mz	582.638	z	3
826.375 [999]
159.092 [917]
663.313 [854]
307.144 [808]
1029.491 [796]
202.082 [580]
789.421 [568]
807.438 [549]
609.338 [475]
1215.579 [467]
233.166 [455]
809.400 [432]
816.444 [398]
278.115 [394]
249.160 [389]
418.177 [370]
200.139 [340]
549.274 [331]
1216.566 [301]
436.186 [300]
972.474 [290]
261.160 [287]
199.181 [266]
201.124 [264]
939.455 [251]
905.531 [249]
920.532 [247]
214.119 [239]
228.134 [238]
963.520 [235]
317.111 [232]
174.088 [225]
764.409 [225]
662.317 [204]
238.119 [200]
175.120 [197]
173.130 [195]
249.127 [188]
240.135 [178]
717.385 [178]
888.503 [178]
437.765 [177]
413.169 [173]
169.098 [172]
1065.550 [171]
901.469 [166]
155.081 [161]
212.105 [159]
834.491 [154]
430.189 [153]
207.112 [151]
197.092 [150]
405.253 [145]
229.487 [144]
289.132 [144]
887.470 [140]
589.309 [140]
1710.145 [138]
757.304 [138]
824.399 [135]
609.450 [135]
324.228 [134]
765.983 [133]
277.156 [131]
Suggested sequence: KYIFGPTIYNLEC(+57.02)K - very high, 99%
Mods: carbamidomethylation on C13
Matched intensity: 35%
Backbone bonds with an ion: 9 of 13
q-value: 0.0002
Measured neutral mass: 1744.892 Da
Stretches of unproven order: Y2-I3, F4-G5, P6-T7, C13-K14
Explained peaks: {"826.375": "y6", "663.313": "y5", "307.144": "y2", "789.421": "b7-H2O", "807.438": "b7", "609.338": "b5", "809.400": "y13²⁺", "418.177": "y3-H2O", "549.274": "y4", "436.186": "y3", "939.455": "y7", "920.532": "b8", "662.317": "y11-H2O²⁺", "405.253": "b3", "289.132": "y2-H2O"}

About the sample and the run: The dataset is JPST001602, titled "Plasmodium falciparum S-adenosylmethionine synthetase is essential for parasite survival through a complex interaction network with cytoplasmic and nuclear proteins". Sample details: organism: Plasmodium falciparum; strain: NF54; extract: streptavidin pull-down of biotinylated proteins; method: nanoLC-MS/MS Orbitrap Exploris 480 DDA positive mode. The digestion used trypsin. Fragmented using HCD.